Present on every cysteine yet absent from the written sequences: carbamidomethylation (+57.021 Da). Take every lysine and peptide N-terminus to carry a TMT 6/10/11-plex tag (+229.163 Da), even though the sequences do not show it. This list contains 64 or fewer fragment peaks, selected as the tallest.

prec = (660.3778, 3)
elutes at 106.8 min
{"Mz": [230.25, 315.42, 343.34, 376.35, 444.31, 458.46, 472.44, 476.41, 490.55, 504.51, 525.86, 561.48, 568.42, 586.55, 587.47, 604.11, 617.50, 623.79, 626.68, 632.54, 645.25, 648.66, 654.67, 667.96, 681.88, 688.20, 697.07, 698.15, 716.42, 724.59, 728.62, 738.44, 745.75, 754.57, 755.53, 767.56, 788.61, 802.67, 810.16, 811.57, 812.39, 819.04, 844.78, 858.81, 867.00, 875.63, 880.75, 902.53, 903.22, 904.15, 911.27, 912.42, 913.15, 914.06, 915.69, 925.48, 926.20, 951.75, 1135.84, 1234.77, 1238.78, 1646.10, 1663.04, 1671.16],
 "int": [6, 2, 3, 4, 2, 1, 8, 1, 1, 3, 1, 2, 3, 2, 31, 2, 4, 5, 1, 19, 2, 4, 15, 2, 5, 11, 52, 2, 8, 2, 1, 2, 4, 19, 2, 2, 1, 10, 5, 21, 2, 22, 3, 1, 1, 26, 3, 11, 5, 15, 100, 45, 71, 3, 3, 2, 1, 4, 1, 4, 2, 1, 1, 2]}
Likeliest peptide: unknown
Neutral mass: 1978.112 Da

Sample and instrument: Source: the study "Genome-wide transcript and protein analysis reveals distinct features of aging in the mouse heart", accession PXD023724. Sample source (organism): Mus musculus. Conditions of this sample: strain: Diversity Outbred; material: heart; mixed in run: 10 mice of ages 6, 12 and 18 months, both sexes. Digestion was done with trypsin. Spectra were acquired by CID fragmentation; the instrument was Orbitrap Fusion. Fragments were measured at unit resolution, so match them within 0.5 m/z.